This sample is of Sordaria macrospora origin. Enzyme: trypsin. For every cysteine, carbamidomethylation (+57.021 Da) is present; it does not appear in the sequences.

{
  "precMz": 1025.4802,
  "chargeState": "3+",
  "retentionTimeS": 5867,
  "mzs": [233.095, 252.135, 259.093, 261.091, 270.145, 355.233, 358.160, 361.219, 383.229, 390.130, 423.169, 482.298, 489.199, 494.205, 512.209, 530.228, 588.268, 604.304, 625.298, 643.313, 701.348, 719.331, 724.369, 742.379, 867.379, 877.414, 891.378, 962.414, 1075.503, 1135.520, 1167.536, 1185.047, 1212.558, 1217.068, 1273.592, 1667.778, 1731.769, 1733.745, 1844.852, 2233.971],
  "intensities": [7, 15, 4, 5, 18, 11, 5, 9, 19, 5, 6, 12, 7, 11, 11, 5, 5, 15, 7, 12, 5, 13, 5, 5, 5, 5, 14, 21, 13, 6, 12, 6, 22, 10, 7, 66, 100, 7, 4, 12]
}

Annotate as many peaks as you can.
y3+	361.22
y5+	604.30
y6+	719.33
y8+	891.38
y9+	962.41
y10+	1075.50
y11+	1212.56
y15+	1731.77
y16+	1844.85
y19+	2233.97
b2+	261.09
b5+	530.23
b6+	643.31
b7+	742.38
y15-CH4SO+	1667.78
b6-H2O+	625.30
b7-H2O+	724.37
a2+	233.10
int. PTA-H2O	252.14
int. EE	259.09
int. PTA	270.15
int. VEE	358.16
int. PTAI	383.23
int. EEM	390.13
int. M[Oxidation]FQ	423.17
int. PTAIV	482.30
int. VEEM	489.20

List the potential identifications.
EMPTAIVVEEMIPM[Oxidation]FQHLAGDDQDSVR (0.99)

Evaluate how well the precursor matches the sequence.
Error -0.2 ppm vs. calculated m/z 1025.4804.